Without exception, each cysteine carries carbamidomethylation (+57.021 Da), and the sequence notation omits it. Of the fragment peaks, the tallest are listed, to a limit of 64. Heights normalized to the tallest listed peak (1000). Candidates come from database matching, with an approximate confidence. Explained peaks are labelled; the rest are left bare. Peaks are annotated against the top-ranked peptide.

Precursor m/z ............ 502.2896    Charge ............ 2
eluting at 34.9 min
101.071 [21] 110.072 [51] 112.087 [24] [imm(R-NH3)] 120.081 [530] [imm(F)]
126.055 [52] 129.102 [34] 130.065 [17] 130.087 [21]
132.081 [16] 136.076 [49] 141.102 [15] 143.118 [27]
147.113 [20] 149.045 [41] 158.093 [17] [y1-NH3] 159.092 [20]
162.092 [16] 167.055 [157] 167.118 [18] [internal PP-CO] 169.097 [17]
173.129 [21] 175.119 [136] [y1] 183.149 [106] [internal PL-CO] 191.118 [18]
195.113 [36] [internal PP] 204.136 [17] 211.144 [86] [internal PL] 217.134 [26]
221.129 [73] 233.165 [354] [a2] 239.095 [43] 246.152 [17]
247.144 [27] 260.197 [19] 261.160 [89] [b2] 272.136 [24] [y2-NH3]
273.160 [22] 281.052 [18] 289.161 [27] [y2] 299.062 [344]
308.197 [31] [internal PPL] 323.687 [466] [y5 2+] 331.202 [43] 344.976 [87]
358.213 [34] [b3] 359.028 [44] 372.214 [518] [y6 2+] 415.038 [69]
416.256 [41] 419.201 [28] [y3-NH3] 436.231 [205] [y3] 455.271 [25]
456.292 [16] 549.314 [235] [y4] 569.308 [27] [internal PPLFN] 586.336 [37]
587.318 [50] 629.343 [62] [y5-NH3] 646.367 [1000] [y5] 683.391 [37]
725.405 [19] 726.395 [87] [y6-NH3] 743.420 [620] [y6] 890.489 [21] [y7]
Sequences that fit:
1. IFPPLFNR [99%]
Modified residues: none | Calculated monoisotopic mass: 1002.5651 Da | Measured neutral mass: 1002.565 Da | Order not shown by the fragments: none

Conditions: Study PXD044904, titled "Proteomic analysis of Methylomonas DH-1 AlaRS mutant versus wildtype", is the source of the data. Organism(s): Methylomonas sp. Sample details: strain: DH-1; material: cells; medium: nitrate mineral salts medium with 20% methane. The protein sample was treated with trypsin for digestion. The fragmentation method was HCD, and the measurements were made on Q Exactive Plus.